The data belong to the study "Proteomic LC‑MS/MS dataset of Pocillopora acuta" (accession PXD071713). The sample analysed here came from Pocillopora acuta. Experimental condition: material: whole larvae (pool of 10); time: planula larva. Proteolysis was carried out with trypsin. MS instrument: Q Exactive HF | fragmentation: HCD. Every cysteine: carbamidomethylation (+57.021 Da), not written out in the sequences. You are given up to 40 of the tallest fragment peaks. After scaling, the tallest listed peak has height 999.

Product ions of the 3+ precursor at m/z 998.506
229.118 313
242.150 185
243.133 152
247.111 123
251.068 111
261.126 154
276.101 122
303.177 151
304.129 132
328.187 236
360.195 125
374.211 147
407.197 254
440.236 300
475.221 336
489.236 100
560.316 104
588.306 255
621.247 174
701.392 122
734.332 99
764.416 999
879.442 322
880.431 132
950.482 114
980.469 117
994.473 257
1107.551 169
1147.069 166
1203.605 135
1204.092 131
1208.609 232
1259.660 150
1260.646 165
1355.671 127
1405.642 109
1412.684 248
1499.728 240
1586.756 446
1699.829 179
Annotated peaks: 764.416 is y7+, 1586.756 is y15+, 475.221 is b4+, 879.442 is y8+, 229.118 is b2+, 440.236 is y4+, 994.473 is y9+, 588.306 is b5+, 1412.684 is y13+, 1499.728 is y14+, 328.187 is b3+, 1208.609 is y11+, 1699.829 is y16+, 1107.551 is y10+, 1147.069 is y21++, 261.126 is internal-M(ox)L, 303.177 is y3+, 374.211 is internal-M(ox)LL, 1203.605 is y22++, 1355.671 is y12+, 360.195 is internal-LVM(ox), 247.111 is internal-VM(ox), 701.392 is b6+, 950.482 is y18++, 560.316 is a5+
Best hit: DLVM(ox)LLYETSLLSSGFTLDDPQVHAGR
Estimated confidence: 99%
Other candidates: none close
Cleavages seen: 18 of 26; Measured neutral mass: 2992.496 Da